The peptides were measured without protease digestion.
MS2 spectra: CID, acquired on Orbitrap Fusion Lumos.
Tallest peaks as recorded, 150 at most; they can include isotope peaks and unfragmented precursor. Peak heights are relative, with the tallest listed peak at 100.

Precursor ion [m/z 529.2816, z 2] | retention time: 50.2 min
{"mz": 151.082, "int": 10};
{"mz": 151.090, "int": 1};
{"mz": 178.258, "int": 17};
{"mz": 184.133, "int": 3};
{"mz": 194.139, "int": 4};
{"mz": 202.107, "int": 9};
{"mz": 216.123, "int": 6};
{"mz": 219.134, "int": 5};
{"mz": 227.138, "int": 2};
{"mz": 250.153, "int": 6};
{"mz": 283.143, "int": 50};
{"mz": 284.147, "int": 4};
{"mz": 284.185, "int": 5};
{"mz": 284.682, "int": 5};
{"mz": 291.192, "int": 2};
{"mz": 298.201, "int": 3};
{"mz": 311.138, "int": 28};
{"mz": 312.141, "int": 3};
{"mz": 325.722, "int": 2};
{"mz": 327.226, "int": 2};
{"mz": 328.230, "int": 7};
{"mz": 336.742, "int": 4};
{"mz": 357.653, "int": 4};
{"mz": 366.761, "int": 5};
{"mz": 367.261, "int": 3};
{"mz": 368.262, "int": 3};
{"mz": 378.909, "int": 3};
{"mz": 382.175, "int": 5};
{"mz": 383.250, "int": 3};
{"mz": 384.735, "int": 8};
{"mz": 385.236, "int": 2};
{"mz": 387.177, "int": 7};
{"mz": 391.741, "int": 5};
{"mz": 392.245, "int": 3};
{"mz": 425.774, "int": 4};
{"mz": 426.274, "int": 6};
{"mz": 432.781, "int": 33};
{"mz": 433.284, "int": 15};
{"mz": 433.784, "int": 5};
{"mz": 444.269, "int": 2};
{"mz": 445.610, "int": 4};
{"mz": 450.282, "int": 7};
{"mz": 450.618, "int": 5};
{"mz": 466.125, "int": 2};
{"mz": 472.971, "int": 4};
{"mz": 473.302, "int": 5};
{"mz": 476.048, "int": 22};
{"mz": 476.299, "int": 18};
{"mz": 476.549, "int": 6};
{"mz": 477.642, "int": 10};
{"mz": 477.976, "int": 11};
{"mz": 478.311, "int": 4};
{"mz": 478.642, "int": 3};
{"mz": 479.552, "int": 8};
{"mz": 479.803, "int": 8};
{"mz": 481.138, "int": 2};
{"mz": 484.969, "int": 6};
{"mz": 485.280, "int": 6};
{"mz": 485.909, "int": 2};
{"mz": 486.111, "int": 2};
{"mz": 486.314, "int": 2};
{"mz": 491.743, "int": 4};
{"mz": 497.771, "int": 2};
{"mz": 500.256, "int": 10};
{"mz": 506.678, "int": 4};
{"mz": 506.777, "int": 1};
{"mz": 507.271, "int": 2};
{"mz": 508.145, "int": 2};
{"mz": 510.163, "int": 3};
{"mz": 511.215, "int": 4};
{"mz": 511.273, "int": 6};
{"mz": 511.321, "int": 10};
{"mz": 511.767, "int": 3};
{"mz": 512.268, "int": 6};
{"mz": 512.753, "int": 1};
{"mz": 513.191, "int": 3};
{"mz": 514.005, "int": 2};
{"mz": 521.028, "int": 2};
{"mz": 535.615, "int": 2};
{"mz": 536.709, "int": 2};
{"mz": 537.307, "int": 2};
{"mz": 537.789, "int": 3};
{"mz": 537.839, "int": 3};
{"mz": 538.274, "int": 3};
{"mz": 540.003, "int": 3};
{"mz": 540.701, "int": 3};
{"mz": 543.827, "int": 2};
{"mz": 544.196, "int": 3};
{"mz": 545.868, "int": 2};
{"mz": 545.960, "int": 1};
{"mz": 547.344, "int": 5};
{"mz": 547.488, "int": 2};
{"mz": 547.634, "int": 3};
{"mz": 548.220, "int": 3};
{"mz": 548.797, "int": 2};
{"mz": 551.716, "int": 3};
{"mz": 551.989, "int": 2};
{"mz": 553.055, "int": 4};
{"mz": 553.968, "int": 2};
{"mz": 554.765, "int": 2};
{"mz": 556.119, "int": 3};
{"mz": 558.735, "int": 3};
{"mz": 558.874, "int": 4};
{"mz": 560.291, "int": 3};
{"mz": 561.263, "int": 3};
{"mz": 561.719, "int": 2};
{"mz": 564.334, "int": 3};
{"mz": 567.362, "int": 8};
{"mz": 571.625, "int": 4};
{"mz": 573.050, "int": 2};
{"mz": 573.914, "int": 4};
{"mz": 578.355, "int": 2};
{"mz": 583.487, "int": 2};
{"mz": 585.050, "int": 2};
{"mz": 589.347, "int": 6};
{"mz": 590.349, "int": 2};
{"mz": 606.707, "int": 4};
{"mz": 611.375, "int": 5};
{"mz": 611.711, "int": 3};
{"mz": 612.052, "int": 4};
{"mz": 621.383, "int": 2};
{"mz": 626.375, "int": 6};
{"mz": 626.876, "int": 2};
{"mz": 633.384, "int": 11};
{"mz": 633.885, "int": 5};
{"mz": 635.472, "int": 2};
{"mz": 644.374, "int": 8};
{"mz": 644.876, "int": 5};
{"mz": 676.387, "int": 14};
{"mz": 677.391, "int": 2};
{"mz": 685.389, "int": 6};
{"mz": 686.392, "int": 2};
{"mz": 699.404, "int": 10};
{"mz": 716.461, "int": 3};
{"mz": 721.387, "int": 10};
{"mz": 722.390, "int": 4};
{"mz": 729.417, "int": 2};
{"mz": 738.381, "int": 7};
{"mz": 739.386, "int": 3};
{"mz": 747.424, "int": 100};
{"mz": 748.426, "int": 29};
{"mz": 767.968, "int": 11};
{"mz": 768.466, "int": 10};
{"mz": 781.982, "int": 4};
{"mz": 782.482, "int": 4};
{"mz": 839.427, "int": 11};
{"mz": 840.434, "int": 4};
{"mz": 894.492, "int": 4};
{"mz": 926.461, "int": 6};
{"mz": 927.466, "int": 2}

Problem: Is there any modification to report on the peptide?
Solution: No, there is none to report.

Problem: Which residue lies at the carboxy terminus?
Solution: Leucine or isoleucine, i.e. L/I.

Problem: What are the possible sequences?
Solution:
1. YFAEKVTSL (almost certain, 99%)

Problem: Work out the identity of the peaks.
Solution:
219.13: y2
547.34: y5
676.39: y6
747.42: y7
894.49: y8
311.14: b2
382.18: b3
511.22: b4
738.38: b6
839.43: b7
926.46: b8
729.42: y7-H2O
283.14: a2
284.15: a2 13C
312.14: b2 13C
677.39: y6 13C
739.39: b6 13C
748.43: y7 13C
840.43: b7 13C
927.47: b8 13C

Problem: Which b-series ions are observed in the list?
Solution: b2, b3, b4, b6, b7 and b8.

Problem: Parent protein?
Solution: Cysteine-rich protein 2 (CRIP2, P52943), residues 134 to 142.

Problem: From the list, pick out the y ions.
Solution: y2, y5, y6, y7 and y8.

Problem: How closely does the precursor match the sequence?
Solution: Since the calculated m/z is 529.2819, the error works out to -0.5 ppm.